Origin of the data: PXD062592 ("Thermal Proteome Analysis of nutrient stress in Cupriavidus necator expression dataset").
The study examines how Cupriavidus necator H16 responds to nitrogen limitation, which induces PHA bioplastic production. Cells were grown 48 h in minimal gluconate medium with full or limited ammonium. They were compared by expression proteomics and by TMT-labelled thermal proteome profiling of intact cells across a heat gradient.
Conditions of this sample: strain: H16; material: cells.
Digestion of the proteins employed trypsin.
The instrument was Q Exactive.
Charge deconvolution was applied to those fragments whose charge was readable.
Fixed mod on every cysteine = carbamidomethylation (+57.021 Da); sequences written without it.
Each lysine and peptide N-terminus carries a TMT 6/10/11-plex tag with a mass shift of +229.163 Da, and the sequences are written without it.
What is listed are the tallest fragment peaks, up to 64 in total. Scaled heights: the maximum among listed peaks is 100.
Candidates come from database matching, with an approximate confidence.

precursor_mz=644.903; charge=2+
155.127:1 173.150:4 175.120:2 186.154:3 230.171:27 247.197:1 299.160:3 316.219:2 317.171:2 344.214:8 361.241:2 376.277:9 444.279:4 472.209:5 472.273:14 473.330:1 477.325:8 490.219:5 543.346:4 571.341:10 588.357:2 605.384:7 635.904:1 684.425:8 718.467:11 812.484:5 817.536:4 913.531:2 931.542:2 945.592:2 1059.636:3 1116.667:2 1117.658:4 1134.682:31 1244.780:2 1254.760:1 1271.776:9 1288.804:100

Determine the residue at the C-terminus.
K, that is, lysine.

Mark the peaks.
376.277 (y1), 477.325 (y2), 605.384 (y3), 718.467 (y4), 817.536 (y5), 945.592 (y6), 344.214 (b1), 472.273 (b2), 571.341 (b3), 684.425 (b4), 812.484 (b5), 913.531 (b6), 588.357 (y3-NH3), 316.219 (a1), 444.279 (a2), 543.346 (a3), 635.904 (precursor-H2O++), 1288.804 (precursor), 230.171 (tag ion)

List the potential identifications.
NQVLQTK (very strong)

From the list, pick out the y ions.
y1, y2, y3, y4, y5 and y6.

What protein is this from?
Keratin, type II cytoskeletal 2 epidermal (KRT2, P35908, Homo sapiens), residues 203 to 209; the same sequence is also encoded elsewhere (other genes: 1).

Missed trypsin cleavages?
Missed cleavages: none.

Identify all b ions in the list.
b1, b2, b3, b4, b5 and b6.